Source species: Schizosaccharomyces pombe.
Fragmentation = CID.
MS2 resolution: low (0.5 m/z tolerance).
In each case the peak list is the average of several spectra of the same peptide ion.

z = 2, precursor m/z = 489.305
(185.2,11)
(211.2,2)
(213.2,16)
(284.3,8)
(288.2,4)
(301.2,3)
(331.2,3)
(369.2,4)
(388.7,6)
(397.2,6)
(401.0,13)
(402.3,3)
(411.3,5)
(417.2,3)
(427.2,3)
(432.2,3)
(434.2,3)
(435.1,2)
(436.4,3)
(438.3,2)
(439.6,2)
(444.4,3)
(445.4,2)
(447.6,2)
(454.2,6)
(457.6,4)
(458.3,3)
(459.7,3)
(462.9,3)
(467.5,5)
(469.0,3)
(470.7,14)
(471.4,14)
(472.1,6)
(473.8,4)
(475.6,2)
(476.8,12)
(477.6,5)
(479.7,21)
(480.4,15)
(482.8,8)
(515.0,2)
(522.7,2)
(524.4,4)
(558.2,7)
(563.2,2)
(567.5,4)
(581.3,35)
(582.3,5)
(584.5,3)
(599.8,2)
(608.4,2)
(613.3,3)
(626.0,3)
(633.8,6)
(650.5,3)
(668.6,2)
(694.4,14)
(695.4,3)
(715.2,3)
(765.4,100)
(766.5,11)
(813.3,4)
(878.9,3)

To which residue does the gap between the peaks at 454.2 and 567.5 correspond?
Difference 113.3, in line with leucine or isoleucine (L/I) (residue mass 113.1).

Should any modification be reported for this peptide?
Modifications to report: none.

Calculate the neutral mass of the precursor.
976.595 Da. Working: subtract the proton mass 1.00728 from the m/z, then multiply by 2.

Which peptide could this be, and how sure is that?
VLALGLTYK
Chance of being right: 99%

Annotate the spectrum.
411.3: y3 | 524.4: y4 | 581.3: y5 | 694.4: y6 | 765.4: y7 | 213.2: b2 | 284.3: b3 | 397.2: b4 | 454.2: b5 | 567.5: b6 | 563.2: y5-H2O | 650.5: b7-H2O | 185.2: a2 | 480.4: precursor-H2O²⁺ | 582.3: y5 iso1 | 695.4: y6 iso1 | 766.5: y7 iso1